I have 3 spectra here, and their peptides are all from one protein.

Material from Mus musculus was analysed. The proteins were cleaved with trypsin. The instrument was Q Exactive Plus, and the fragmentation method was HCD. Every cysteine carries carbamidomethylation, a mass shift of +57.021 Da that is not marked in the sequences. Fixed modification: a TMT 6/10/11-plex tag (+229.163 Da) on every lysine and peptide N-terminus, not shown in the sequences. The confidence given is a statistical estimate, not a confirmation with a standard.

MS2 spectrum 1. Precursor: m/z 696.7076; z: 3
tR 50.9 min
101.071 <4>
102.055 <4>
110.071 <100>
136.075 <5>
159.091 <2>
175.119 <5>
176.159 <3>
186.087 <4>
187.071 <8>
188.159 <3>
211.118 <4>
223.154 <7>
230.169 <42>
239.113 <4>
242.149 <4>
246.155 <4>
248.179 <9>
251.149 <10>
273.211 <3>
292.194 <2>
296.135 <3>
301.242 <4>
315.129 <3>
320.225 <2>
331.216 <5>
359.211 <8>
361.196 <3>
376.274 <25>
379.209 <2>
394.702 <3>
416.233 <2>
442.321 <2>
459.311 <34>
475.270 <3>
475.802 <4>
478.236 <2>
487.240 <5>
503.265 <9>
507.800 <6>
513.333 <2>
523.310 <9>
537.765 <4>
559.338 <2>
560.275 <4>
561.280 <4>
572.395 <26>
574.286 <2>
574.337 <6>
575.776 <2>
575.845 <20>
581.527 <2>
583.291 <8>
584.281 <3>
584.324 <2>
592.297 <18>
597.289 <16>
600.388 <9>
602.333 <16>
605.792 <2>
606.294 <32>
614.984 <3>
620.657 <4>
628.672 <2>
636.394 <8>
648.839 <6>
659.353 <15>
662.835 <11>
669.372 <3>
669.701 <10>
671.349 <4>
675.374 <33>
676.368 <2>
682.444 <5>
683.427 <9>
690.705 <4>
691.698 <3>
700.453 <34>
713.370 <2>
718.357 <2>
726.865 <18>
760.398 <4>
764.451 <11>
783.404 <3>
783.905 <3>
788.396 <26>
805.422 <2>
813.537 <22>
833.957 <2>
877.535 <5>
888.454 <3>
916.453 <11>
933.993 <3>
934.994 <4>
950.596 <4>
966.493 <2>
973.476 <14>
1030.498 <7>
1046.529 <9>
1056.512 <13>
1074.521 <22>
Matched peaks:
376.274,y1
523.310,y2
636.394,y3
764.451,y4
877.535,y5
507.800,y6 2+
359.211,b1
416.233,b2
503.265,b3
602.333,b4
659.353,b5
788.396,b6
916.453,b7
973.476,b8
1074.521,b9
606.294,b10 2+
662.835,b11 2+
726.865,b12 2+
783.404,b13 2+
459.311,y2-CH4SO
572.395,y3-CH4SO
700.453,y4-CH4SO
813.537,y5-CH4SO
950.596,y6-CH4SO
475.802,y6-CH4SO 2+
584.324,b4-H2O
1056.512,b9-H2O
597.289,b10-H2O 2+
718.357,b12-NH3 2+
331.216,a1
475.270,a3
574.337,a4
760.398,a6
888.454,a7
1046.529,a9
675.374,prec-CH4SO 3+
690.705,prec-H2O 3+
186.087,internal QG
187.071,internal GE
211.118,internal TH-CO
223.154,internal HL-CO
239.113,internal TH
242.149,internal LQ
251.149,internal HL
296.135,internal GTH
315.129,internal GEQ
379.209,internal HLQ
101.071,immonium Q
102.055,immonium E
110.071,immonium H
230.169,tag ion
783.905,b13 2+ isotope
Likeliest peptide: EGSVGEQGTHLQLM[+15.9949]K - 99%

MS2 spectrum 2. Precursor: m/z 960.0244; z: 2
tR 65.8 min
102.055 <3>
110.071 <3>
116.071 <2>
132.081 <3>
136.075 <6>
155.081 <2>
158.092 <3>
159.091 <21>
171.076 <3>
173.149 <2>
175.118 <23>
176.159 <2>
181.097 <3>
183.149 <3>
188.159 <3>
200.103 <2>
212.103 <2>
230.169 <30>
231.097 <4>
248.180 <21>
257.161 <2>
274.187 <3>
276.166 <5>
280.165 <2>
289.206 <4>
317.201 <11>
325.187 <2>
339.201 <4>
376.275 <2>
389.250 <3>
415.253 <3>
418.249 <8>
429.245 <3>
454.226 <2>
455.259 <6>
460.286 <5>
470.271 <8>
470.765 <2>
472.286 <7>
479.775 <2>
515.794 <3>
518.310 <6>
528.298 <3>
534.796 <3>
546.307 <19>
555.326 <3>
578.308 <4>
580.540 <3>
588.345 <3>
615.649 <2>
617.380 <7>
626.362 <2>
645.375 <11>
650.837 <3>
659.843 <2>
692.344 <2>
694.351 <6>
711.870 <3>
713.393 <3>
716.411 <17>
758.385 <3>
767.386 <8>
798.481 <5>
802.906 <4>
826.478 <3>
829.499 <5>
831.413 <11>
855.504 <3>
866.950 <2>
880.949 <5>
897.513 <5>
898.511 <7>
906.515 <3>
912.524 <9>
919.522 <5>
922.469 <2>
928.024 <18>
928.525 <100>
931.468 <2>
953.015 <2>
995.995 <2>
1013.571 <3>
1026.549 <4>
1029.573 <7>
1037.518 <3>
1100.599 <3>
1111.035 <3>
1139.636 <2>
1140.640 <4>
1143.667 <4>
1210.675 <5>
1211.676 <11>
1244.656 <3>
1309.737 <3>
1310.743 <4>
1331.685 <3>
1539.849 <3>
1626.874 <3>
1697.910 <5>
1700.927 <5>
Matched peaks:
175.118,y1
274.187,y2
472.286,y4
317.201,b1
418.249,b2
546.307,b3
645.375,b4
716.411,b5
829.499,b6
1029.573,b8
158.092,y1-NH3
257.161,y2-NH3
455.259,y4-NH3
555.326,y5-CH4SO
626.362,y6-CH4SO
713.393,y7-CH4SO
826.478,y8-CH4SO
897.513,y9-CH4SO
1026.549,y10-CH4SO
1139.636,y11-CH4SO
1210.675,y12-CH4SO
1309.737,y13-CH4SO
528.298,b3-H2O
1211.676,b10-H2O
289.206,a1
518.310,a3
617.380,a4
928.024,prec-CH4SO 2+
102.055,immonium E
230.169,tag ion
1310.743,y13-CH4SO isotope
Likeliest peptide: STQVALEALSAM[+15.9949]PTVR - 99%

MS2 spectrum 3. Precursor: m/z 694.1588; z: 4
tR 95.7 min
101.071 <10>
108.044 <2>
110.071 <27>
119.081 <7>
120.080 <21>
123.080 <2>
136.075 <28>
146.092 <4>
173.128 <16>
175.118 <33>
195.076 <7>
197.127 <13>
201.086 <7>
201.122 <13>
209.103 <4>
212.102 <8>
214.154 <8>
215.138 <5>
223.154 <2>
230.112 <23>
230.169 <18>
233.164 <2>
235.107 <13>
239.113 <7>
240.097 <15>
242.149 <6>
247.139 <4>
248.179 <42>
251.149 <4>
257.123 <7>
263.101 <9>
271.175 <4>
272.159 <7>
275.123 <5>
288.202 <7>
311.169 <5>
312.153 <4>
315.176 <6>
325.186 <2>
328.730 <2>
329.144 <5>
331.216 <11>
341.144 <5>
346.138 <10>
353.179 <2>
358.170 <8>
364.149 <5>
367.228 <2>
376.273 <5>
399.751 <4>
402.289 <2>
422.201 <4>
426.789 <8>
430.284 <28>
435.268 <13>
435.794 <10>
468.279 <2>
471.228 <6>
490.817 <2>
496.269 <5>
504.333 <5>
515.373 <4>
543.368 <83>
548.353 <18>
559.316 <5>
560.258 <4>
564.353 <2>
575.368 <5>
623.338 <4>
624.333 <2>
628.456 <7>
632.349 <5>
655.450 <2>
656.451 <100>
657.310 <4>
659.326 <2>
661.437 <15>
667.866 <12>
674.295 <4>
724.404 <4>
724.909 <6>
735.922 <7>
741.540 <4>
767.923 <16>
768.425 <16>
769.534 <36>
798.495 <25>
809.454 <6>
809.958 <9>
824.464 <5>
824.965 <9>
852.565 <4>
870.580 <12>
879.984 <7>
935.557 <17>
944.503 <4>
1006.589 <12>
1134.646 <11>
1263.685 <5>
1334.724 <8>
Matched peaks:
175.118,y1
288.202,y2
435.268,y3
548.353,y4
661.437,y5
798.495,y6
399.751,y6 2+
935.557,y7
468.279,y7 2+
1006.589,y8
1134.646,y9
1263.685,y10
632.349,y10 2+
1334.724,y11
667.866,y11 2+
724.404,y12 2+
767.923,y13 2+
824.464,y14 2+
331.216,b1
430.284,b2
543.368,b3
656.451,b4
769.534,b5
870.580,b6
271.175,y2-NH3
559.316,y9-NH3 2+
623.338,y10-H2O 2+
879.984,y15-NH3 2+
852.565,b6-H2O
402.289,a2
515.373,a3
628.456,a4
741.540,a5
173.128,internal LS-CO
197.127,internal IT-H2O
201.086,internal AE
201.122,internal LS
209.103,internal AH
212.102,internal TQ-H2O
214.154,internal QL-CO
215.138,internal IT
223.154,internal HI-CO
230.112,internal TQ
242.149,internal QL
251.149,internal HI
257.123,internal QQ
272.159,internal SLA
275.123,internal HH
329.144,internal AEQ
358.170,internal TQQ
101.071,immonium Q
110.071,immonium H
120.080,immonium F
230.169,tag ion
724.909,y12 2+ isotope
768.425,y13 2+ isotope
824.965,y14 2+ isotope
Likeliest peptide: TVLLITQQLSLAEQAHHILFLR - 99%

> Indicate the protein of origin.
Antigen peptide transporter 1 (Tap1, P21958).

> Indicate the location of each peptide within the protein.
STQVALEALSAMPTVR (339-354), TVLLITQQLSLAEQAHHILFLR (671-692), EGSVGEQGTHLQLMK (693-707).

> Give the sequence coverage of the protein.
The sequence coverage is 53 of 724 residues, equal to 7%.